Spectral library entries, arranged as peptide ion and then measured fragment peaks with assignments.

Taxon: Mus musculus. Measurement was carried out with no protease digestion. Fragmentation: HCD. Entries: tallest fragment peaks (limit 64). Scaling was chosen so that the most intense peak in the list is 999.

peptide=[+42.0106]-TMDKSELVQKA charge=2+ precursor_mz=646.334
101.072;137 = immonium Q
102.056;70 = immonium E
104.054;160 = immonium M
110.072;91
115.051;51
115.076;69
116.071;51 = a1+
120.081;103
123.081;52
129.066;148
129.103;990
132.102;82
133.061;50
136.076;290
169.086;71
177.128;102
179.049;64
182.082;75
185.093;65
187.072;56
187.108;63
190.054;78
194.155;62
201.124;158 = y2-NH3+
213.160;67
215.140;122
218.151;265 = y2+
223.108;51
226.119;565
226.156;90
237.091;73
239.103;60
239.151;111
240.135;238
243.135;81
244.130;75
253.155;78
257.096;51 = b2-H2O+
271.166;110
273.182;999
328.199;82 = y3-H2O+
329.183;116 = y3-NH3+
339.204;258
346.209;67 = y3+
414.236;83
426.236;70
437.720;100
494.262;73
520.624;244
520.784;51
520.959;256
521.293;111
565.311;194
565.645;135
573.819;205
623.352;65
637.329;55 = prec-H2O++
637.823;52 = prec-NH3++
734.304;69 = b6+
774.438;76 = y7+
820.432;53
847.390;72 = b7+
921.483;55
946.457;60 = b8+
Reliability: almost certain

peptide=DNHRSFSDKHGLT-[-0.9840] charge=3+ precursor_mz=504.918
109.065;143
110.072;781 = immonium H
115.076;209
119.082;719 = y1+
120.081;289 = immonium F
123.081;156
129.103;473
133.061;252
137.096;174
139.076;161
143.118;229
145.086;206
154.123;210
166.054;341
169.086;462
171.066;158
171.113;166
183.102;192
185.056;239
185.081;141
199.097;233
211.133;138
213.051;185 = b2-NH3+
213.076;140
215.092;183
215.140;999
230.078;171 = b2+
231.125;271
235.108;315
241.108;188
243.123;130
262.123;156 = b4++
279.138;626
299.062;440
301.059;236
335.212;292
356.662;134
365.176;332
379.174;146 = b6++
402.853;135
416.038;131
418.996;510
450.550;179
455.542;146
456.226;606
459.883;164
465.558;857
466.574;176 = y12+++
480.203;219 = b8++
484.238;149
484.566;143
487.221;217
487.561;175
489.909;307
490.243;393
493.237;490
498.912;351 = prec-H2O+++
499.241;805 = prec-NH3+++
603.775;315 = b10-H2O++
641.291;187 = b11++
642.335;239 = y11++
683.835;143
697.833;267 = b12++
959.398;177 = b8+
Reliability: almost certain

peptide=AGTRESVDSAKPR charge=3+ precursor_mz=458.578
103.040;85
109.065;121
123.081;91
129.066;96 = b2+
129.103;999
131.082;74 = int(GT-CO)
142.027;83
155.071;85
156.077;81
159.077;66 = int(GT)
167.071;77
169.086;198
175.119;157 = y1+
181.086;70
183.102;108
184.074;96
197.082;70
199.097;89
199.145;87
216.064;97
225.043;78
236.156;118 = y4++
237.113;114
239.017;68
239.096;81
241.105;113
253.155;79
255.146;70 = y2-NH3+
271.166;141
272.172;546 = y2+
279.672;666 = y5++
281.103;165
281.139;72
292.644;91 = b6-H2O++
299.063;71
299.113;75
299.149;90
317.124;150
318.696;219
328.181;186 = y6-H2O++
331.421;192
331.672;138
337.186;623 = y6++
347.851;84
369.184;79
399.692;79 = b8-H2O++
400.268;321 = y3+
408.697;80 = b8++
434.898;67 = y12+++
452.574;450 = prec-H2O+++
471.305;295 = y4+
514.237;444
535.570;355
558.337;455 = y5+
584.280;96 = b6-H2O+
602.291;332 = b6+
623.333;83 = y11++
651.843;191 = y12++
673.365;542 = y6+
701.359;198 = b7+
745.349;91
816.386;382 = b8+
903.420;85 = b9+
974.456;104 = b10+
Reliability: almost certain

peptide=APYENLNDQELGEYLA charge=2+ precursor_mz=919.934
101.072;48 = immonium Q
102.056;165 = immonium E
110.072;88
119.050;48
120.082;167
129.103;223
130.051;38
136.076;999 = immonium Y
141.103;26 = a2+
155.082;26
159.077;29 = int(GE-CO)
159.092;33
169.098;38 = b2+
169.134;25
170.046;28
171.113;57 = int(LG)
183.150;37
184.074;24
185.093;30
187.072;195 = int(GE)
187.145;32
199.109;26
201.124;37
203.140;165 = y2+
211.145;24
213.088;28
215.140;27 = int(EL-CO)
217.083;24
226.119;43
227.103;28
237.124;22
243.135;26 = int(EL)
244.094;27 = int(EN)
249.161;159 = int(YL-CO)
258.109;23 = int(QE)
265.119;24 = int(YE-CO)
277.156;136 = int(YL)
293.114;37 = int(YE)
300.156;120 = int(ELG)
350.136;98 = int(GEY)
366.204;36 = y3+
390.168;24 = int(PYE)
461.205;27 = b4+
463.220;38 = int(LGEY)
523.235;31
575.249;34 = b5+
579.242;28
587.757;148
593.319;37
617.296;23 = int(PYENL)
644.298;43
672.809;51
688.333;61 = b6+
690.360;22
711.377;158
802.375;36 = b7+
917.403;52 = b8+
1045.462;65 = b9+
1157.480;40 = b10-NH3+
1174.506;211 = b10+
1287.591;57 = b11+
1344.611;29 = b12+
1456.631;31 = b13-NH3+
1473.655;140 = b13+
Reliability: almost certain